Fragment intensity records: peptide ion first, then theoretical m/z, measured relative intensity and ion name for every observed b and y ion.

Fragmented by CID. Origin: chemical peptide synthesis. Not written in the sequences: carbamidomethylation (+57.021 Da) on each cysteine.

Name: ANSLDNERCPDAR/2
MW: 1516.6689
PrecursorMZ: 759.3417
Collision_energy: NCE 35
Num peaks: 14
246.156 370 y2
458.236 30 y4
501.230 30 b5
509.230 220 y8++
618.266 50 y5
623.286 10 y10++
666.802 10 y11++
723.823 10 y12++
744.316 10 b7
774.368 30 y6
900.417 20 b8
1060.448 20 b9
1272.527 999 b11
1343.564 20 b12

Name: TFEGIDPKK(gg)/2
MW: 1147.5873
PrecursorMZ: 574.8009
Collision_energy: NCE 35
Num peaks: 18
249.123 390 b2
261.156 40 y1
378.166 190 b3
386.222 10 y6++
389.251 50 y2
435.187 170 b4
444.727 20 b8++
450.743 300 y7++
486.303 999 y3
524.277 160 y8++
548.271 390 b5
601.330 729 y4
663.298 470 b6
714.414 170 y5
760.351 40 b7
771.436 819 y6
888.446 10 b8
900.479 819 y7

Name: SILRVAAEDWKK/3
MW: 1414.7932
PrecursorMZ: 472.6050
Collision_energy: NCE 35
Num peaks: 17
201.123 50 b2
231.147 20 y3++
288.661 20 y4++
320.711 10 b6++
388.701 30 y6++
424.219 10 y7++
461.287 50 y3
551.804 50 y9++
569.377 20 b5
576.314 40 y4
608.346 999 y10++
640.414 40 b6
664.888 10 y11++
705.357 30 y5
711.451 20 b7
776.394 40 y6
955.521 10 b9

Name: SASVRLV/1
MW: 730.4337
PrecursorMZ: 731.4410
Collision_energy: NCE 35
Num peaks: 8
246.108 40 b3
345.177 40 b4
387.271 50 y3
486.340 70 y4
501.278 999 b5
573.372 50 y5
614.362 350 b6
644.409 20 y6

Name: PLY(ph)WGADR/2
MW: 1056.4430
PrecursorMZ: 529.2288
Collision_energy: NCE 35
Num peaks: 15
175.119 130 y1
211.144 140 b2
290.146 40 y2
361.183 50 y3
418.204 250 y4
424.160 10 y6++
454.174 430 b3
480.702 150 y7++
604.284 480 y5
640.253 110 b4
697.275 40 b5
768.312 60 b6
847.313 999 y6
883.339 230 b7
960.398 240 y7

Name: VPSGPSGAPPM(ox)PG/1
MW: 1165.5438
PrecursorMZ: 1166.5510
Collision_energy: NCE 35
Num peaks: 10
514.233 999 y5
585.270 40 y6
642.292 20 y7
653.325 260 b8
750.378 50 b9
826.376 70 y9
883.398 160 y10
970.430 90 y11
994.466 509 b11
1067.483 60 y12

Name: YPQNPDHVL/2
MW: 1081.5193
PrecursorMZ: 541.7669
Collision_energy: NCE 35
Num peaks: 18
231.170 60 y2
261.123 50 b2
290.658 20 y5++
368.229 40 y3
389.182 40 b3
411.709 60 y7++
426.685 699 b7++
460.235 480 y8++
476.220 999 b8++
483.256 10 y4
503.225 100 b4
580.309 190 y5
694.352 130 y6
715.305 80 b6
822.410 80 y7
852.363 320 b7
919.463 20 y8
951.432 20 b8

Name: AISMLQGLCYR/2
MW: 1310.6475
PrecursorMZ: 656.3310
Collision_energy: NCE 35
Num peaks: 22
185.128 22 b2
272.160 123 b3
338.182 180 y2
398.692 34 y6++
403.201 191 b4
455.234 101 y7++
498.213 876 y3
516.285 337 b5
520.754 67 y8++
564.270 550 y9++
611.297 606 y4
620.812 157 y10++
644.344 438 b6
668.318 999 y5
701.365 168 b7
796.377 808 y6
814.449 348 b8
909.461 270 y7
974.480 123 b9
1040.502 79 y8
1127.534 202 y9
1137.543 79 b10